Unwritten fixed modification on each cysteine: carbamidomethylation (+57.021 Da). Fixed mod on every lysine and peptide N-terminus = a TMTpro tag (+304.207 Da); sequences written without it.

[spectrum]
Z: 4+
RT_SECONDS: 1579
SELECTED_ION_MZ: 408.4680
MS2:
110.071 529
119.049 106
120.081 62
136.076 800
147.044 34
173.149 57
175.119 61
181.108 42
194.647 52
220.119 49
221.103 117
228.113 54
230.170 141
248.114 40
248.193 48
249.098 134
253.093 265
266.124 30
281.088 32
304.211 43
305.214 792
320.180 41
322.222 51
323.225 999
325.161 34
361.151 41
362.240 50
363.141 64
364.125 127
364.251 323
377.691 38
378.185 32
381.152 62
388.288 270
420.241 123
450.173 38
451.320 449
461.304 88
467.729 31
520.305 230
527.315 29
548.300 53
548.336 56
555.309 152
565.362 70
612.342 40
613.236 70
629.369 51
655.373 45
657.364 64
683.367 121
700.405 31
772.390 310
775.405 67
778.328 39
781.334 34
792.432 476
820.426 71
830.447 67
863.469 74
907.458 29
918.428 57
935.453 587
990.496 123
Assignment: YSQHDMNK (99%)
Calculated mass: 1629.8430 Da; Bond coverage: 6 of 7; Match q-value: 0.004; Organism: Mus musculus; Order not fixed by the main ion series: Y1-S2
Peak labels: 110.071 -> Imm-H; 136.076 -> Imm-Y; 305.214 -> whole tag; 381.152 -> int. QHD; 451.320 -> y1; 527.315 -> a2; 548.336 -> y2-NH3; 555.309 -> b2; 565.362 -> y2; 655.373 -> a3; 683.367 -> b3; 792.432 -> a4; 820.426 -> b4; 907.458 -> a5; 918.428 -> b5-NH3; 935.453 -> b5

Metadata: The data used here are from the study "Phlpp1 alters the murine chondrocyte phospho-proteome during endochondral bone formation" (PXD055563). The sample was sourced from Mus musculus. Conditions of this sample: material: chondrocytes; extract: total protein (unenriched); fraction: 04. The protein sample was treated with trypsin for digestion. MS used: Orbitrap Fusion Lumos.